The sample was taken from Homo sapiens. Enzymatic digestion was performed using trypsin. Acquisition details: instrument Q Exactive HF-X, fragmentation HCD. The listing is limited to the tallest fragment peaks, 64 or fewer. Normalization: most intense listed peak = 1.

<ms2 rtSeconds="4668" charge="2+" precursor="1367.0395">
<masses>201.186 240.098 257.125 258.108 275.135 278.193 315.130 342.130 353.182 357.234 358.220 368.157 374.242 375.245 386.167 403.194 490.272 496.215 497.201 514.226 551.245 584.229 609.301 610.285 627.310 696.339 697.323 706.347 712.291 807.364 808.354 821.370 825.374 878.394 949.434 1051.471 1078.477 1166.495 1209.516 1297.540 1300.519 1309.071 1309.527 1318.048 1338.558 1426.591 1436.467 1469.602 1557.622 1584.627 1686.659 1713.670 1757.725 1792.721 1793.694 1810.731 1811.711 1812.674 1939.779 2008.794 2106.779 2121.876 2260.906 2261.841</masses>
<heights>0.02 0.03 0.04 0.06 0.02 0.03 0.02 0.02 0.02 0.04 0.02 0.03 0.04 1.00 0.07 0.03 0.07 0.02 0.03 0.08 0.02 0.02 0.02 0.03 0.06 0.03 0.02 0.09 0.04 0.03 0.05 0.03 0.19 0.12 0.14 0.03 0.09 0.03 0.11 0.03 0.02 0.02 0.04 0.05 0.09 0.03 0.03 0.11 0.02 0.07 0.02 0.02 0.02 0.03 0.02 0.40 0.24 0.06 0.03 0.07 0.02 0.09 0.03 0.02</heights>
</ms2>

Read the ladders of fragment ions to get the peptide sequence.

The precursor sits at m/z 1367.0395 with charge 2+, so the neutral mass is 2732.064 Da.

For the y series, read from the C-terminus and start from water plus a proton (19.018):
y? 278.193: +259.175 = an unread stretch
y? 375.245: +97.052 = P
y? 490.272: +115.027 = D
y? 706.347: +216.075 = tentatively D + T, or E + S, order unknown
y? 821.370: +115.023 = D
y? 878.394: +57.024 = G
y? 949.434: +71.040 = A
y? 1078.477: +129.043 = E
y? 1209.516: +131.039 = M
y? 1338.558: +129.042 = E
y? 1469.602: +131.044 = M
y? 1584.627: +115.025 = D
y? 1713.670: +129.043 = E
y? 1810.731: +97.061 = P
y? 1939.779: +129.048 = E
y? 2106.779: +167.000 = S(+79.97)
Taking the last y ion from MH+ leaves 626.29 = an unread stretch

b ladder, read from the N-terminal end, beginning with a proton (1.007):
b? 258.108: +257.101 = tentatively A + W, or C(+57.02) + P, or E + Q, order unknown
b? 386.167: +128.059 = Q
b? 514.226: +128.059 = Q
b? 627.310: +113.084 = L/I

Putting the steps together: (257.101 Da)QQLS[+79.9663]EPEDMEMEAGD(216.075 Da)DP(259.175 Da). This is not a full sequence. L stands for leucine or isoleucine, which have the same mass.

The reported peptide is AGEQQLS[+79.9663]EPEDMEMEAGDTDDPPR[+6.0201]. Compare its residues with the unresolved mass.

- AGE: calculated 257.101, observed 257.101
- TD: calculated 216.075, observed 216.075
- PR[+6.0201]: calculated 259.174, observed 259.175
Calculated mass 2732.056 Da; observed 2732.064 Da.

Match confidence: very high
Explained peaks: y(3) 375.245, y(16) 1810.731, b(8)-H3PO4 825.374, y(9) 949.434, y(8) 878.394, y(13) 1469.602, y(11) 1209.516, y(6) 706.347, y(19)-H3PO4 2121.876, y(10) 1078.477, y(12) 1338.558, b(5) 514.226, b(4) 386.167, y(4) 490.272, y(14) 1584.627, y(18)-H3PO4 2008.794, b(3) 258.108, b(6) 627.310, precursor-H3PO4(2+) 1318.048, int(QQ) 257.125, y(3)-H2O 357.234, b(6)-NH3 610.285, b(10)-H3PO4 1051.471, b(5)-NH3 497.201, b(3)-H2O 240.098, b(7)-H3PO4 696.339, y(17) 1939.779, b(11)-H3PO4 1166.495, b(13)-H3PO4 1426.591, y(16)-H2O 1792.721, b(4)-H2O 368.157, y(7) 821.370, y(2) 278.193, b(12)-H3PO4 1297.540, b(15)-H3PO4 1686.659, int(GEQ) 315.130, y(18) 2106.779, b(6)-H2O 609.301, b(5)-H2O 496.215, y(15) 1713.670, int(PED) 342.130, b(14)-H3PO4 1557.622, y(16)-NH3 1793.694, y(3)-NH3 358.220